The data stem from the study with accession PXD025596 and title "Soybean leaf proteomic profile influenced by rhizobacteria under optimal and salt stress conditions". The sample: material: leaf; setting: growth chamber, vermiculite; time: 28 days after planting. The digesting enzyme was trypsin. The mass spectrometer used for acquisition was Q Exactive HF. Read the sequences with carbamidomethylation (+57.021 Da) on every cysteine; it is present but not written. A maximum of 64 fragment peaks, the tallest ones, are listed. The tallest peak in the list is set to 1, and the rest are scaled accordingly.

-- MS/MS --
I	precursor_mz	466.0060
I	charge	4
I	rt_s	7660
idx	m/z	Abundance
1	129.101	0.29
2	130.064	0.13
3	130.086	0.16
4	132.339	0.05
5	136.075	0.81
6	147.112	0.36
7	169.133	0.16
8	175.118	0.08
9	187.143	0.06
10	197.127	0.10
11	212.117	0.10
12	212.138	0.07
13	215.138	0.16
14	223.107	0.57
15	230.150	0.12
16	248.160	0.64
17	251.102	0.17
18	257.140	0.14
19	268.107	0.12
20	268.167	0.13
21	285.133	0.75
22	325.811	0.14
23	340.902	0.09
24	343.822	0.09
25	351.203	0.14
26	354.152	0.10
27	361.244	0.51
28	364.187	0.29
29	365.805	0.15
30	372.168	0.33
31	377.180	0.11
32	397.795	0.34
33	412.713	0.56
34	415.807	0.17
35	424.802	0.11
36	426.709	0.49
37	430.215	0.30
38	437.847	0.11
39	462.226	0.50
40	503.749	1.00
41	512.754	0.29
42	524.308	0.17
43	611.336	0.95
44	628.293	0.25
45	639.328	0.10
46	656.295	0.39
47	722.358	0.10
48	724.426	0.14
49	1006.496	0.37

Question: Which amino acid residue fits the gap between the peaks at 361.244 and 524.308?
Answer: The residue matching the gap of 163.064 is tyrosine (Y), residue mass 163.063.

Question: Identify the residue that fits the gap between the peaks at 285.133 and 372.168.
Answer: The step is 87.035; serine (S) has residue mass 87.032 and matches it.

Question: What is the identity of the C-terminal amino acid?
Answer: K = lysine.

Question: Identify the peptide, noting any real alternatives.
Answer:
1) FHSFHPVATILSYLTK 99%

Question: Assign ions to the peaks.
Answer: b9-18(2+) at 503.75 | y5 at 611.34 | immonium Y at 136.08 | b2 at 285.13 | y2 at 248.16 | internal SY-28 at 223.11 | y3 at 361.24 | b8(2+) at 462.23 | b7(2+) at 426.71 | b5 at 656.30 | b9-18 at 1006.50 | y1 at 147.11 | b3 at 372.17 | y1-18 at 129.10 | b9(2+) at 512.75 | internal LSY at 364.19 | y4 at 524.31 | internal SY at 251.10 | internal PV-28 at 169.13 | y1-17 at 130.09 | internal TI at 215.14 | y6 at 724.43 | a2 at 257.14 | internal PVA at 268.17 | y2-18 at 230.15 | b6(2+) at 377.18 | b3-18 at 354.15 | internal PV at 197.13 | internal TI-28 at 187.14

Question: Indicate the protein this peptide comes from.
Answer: inositol-3-phosphate synthase (MIPS4, I1KT48), residues 453 to 468 (not unique: other genes encoding it, 5).

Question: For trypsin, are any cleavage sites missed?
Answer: No site was missed.